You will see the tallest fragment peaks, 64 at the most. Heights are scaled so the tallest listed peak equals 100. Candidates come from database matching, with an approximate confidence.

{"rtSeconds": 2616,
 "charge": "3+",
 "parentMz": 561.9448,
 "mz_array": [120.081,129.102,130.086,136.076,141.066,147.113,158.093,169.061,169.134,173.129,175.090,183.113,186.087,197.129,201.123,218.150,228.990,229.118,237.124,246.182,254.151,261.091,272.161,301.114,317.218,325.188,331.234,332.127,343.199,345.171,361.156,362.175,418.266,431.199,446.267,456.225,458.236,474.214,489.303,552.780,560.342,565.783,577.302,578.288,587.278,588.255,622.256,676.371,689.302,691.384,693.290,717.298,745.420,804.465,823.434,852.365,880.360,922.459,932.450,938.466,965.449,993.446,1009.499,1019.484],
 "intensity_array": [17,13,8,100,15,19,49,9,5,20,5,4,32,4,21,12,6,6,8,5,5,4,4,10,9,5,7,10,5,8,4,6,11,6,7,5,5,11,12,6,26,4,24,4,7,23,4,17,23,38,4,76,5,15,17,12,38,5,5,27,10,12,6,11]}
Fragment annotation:
* 136.076 = imm. Y
* 717.298 = b6+
* 691.384 = y7+
* 880.360 = b7+
* 560.342 = y6+
* 689.302 = a6+
* 588.255 = b5+
* 201.123 = y2-NH3+
* 147.113 = y1+
* 804.465 = y8+
* 129.102 = y1-H2O+
* 489.303 = y5+
* 218.150 = y2+
* 852.365 = a7+
* 993.446 = b8+
* 474.214 = b4+
* 418.266 = y4+
* 965.449 = a8+
* 130.086 = y1-NH3+
* 345.171 = b3+
* 331.234 = y3+
* 343.199 = AASL internal
* 361.156 = MAAS internal
* 261.091 = ME internal
* 272.161 = y6-NH3++
Interpretation: RGMENEYIMAASLAK
Assignment confidence: 0.99
Could also be: none in contention
Matched intensity: 56%
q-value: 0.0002
Observed mass: 1682.813 Da
Residues the ladder does not order: R1-M3

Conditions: Recorded for this sample: organism: Metallosphaera javensis; material: whole cells; treatment: none (host monoculture). The protease here was trypsin. Instrument used: Orbitrap Exploris 480. Fragmentation used: HCD.